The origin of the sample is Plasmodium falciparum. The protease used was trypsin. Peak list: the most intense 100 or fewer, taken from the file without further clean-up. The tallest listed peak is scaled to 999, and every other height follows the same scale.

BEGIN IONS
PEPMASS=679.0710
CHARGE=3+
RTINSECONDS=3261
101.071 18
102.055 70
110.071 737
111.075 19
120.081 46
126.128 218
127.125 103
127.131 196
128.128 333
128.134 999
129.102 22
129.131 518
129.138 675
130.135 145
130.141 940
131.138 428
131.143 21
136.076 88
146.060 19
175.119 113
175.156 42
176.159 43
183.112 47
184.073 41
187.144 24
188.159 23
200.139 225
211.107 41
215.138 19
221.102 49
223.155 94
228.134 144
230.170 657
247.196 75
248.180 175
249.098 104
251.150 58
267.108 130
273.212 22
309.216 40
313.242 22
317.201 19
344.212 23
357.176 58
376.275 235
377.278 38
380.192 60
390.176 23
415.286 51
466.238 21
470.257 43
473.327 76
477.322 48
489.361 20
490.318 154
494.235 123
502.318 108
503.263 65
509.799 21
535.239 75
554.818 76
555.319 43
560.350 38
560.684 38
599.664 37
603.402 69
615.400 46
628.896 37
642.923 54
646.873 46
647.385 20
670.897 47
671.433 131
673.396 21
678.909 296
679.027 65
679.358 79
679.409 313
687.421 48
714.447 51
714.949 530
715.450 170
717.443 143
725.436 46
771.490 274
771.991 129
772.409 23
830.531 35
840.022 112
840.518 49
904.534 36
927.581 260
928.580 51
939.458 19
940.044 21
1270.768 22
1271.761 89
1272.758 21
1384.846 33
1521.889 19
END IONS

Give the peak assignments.
imm. E at 102.055, imm. H at 110.071, imm. H+i at 111.075, reporter ion at 126.128, reporter ion at 127.125, reporter ion at 127.131, reporter ion at 128.128, reporter ion at 128.134, reporter ion at 129.131, reporter ion at 129.138, reporter ion at 130.135, reporter ion at 130.141, reporter ion at 131.138, reporter ion at 131.143, a2 at 200.139, b2-17 at 211.107, HI-28 internal at 223.155, b2 at 228.134, cleaved tag at 230.170, EH-18 internal at 249.098, HI internal at 251.150, EH internal at 267.108, b3 at 357.176, y1 at 376.275, y1+i at 377.278, LEH internal at 380.192, GK(tmt) internal at 415.286, a4 at 466.238, y2 at 490.318, b4 at 494.235, SGK(tmt) internal at 502.318, b8(2+) at 554.818, b8(2+)+i at 555.319, y11(3+) at 560.350, y11(3+)+i at 560.684, y3 at 603.402, ISGK(tmt) internal at 615.400, y7(2+) at 642.923, y8(2+) at 671.433, y9(2+) at 714.949, y9(2+)+i at 715.450, y4 at 717.443, y10(2+) at 771.490, y10(2+)+i at 771.991, y5 at 830.531, y11(2+) at 840.022, y11(2+)+i at 840.518, y12(2+) at 904.534, y6 at 927.581, y6+i at 928.580

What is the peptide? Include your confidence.
NLEHISGK(tmt)PININK(tmt) (prob. 0.99)